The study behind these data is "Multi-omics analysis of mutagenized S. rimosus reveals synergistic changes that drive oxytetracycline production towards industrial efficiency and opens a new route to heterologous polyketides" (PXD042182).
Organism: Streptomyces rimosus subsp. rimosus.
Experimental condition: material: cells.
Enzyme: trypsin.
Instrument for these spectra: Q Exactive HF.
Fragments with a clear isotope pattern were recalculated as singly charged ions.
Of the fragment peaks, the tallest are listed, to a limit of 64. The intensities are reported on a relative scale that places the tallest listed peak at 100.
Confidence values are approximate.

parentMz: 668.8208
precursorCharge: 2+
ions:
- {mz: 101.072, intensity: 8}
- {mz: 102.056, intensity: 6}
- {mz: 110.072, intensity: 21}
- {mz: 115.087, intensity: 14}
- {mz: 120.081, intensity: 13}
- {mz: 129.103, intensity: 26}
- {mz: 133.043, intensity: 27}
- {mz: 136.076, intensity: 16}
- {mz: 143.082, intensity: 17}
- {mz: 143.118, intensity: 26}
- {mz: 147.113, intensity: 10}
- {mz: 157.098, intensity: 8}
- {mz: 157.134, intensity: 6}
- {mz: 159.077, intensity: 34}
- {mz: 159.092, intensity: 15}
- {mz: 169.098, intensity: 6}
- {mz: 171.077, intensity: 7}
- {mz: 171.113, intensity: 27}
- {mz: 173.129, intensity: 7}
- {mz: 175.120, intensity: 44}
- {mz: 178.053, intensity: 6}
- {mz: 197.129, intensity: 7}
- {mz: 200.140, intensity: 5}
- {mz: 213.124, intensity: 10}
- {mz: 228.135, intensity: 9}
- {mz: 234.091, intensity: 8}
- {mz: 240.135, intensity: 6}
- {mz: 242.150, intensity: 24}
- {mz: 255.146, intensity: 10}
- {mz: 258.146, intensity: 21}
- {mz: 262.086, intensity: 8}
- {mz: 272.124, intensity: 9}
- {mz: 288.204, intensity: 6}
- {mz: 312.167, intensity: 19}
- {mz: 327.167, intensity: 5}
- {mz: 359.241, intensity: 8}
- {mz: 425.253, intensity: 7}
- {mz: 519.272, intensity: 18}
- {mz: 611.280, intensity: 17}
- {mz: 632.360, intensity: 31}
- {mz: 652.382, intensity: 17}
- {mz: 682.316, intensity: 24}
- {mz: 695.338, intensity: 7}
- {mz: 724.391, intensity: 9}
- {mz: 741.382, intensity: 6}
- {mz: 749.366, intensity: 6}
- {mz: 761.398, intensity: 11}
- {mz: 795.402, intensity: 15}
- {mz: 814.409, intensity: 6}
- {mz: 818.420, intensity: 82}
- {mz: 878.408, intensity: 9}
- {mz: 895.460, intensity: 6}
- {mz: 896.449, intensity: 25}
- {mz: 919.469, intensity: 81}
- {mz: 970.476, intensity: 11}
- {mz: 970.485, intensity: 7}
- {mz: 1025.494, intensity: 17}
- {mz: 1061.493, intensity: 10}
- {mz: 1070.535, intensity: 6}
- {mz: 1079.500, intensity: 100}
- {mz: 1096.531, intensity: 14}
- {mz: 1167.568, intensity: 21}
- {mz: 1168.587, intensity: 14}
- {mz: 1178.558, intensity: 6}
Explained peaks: y1 (175.120) | y2 (288.204) | y3 (359.241) | y4 (519.272) | y5 (632.360) | y6 (761.398) | y7 (818.420) | y8 (919.469) | y9 (1079.500) | y10 (1178.558) | b2 (159.077) | b3 (258.146) | y9-18 (1061.493) | b3-18 (240.135) | GV-28 internal (129.103) | GV internal (157.098) | C[Carbamidomethyl]T-28 internal (234.091) | C[Carbamidomethyl]T internal (262.086) | immonium E (102.056) | immonium C(cam) (133.043)
Candidate peptides:
* TGVC[Carbamidomethyl]TGELC[Carbamidomethyl]ALR, 0.99
Modifications: carbamidomethylation on C4 and carbamidomethylation on C9 | Elemental formula: C53H93N17O19S2 | Monoisotopic mass: 1335.6275 Da | Mass error: -0.3 ppm | Backbone bonds with an ion: 10 of 11 | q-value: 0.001 | From protein: Peroxiredoxin (SRIMR7_28275, A0ABY3Z6V8) | Location: 43-54 | Organism: Streptomyces rimosus | Precursor neutral mass: 1335.627 Da | Order taken from the database: T1-G2